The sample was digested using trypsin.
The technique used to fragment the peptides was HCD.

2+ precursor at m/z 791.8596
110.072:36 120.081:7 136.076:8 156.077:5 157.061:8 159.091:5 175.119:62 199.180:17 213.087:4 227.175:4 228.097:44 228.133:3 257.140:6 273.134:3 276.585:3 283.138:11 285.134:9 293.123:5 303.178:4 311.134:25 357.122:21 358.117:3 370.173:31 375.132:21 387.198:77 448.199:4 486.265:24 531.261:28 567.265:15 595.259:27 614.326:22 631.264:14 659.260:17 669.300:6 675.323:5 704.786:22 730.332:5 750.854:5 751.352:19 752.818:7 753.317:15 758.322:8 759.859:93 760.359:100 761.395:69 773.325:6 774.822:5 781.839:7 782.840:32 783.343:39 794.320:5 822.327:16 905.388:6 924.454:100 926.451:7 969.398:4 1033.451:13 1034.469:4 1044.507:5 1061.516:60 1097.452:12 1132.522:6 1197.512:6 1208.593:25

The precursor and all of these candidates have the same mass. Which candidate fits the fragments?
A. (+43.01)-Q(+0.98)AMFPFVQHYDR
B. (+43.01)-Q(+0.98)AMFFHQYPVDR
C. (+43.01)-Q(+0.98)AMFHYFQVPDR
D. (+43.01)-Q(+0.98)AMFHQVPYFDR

C, sequence (+43.01)-Q(+0.98)AMFHYFQVPDR.

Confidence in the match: confident
Marked peaks: {"imm(H)": 110.072, "imm(F)": 120.081, "imm(Y)": 136.076, "y1": 175.119, "int(PD)": 213.087, "int(QV)": 228.133, "int(FH-CO)": 257.140, "int(FH)": 285.134, "b3-H2O": 357.122, "y3-NH3": 370.173, "b3": 375.132, "y3": 387.198, "int(FHY)": 448.199, "y4": 486.265, "y8²⁺": 531.261, "y5": 614.326, "a5": 631.264, "b5": 659.260, "y6": 761.395, "precursor-NH3²⁺": 783.343, "b6": 822.327, "y7": 924.454, "b7": 969.398, "y8": 1061.516, "b8": 1097.452, "y9": 1208.593}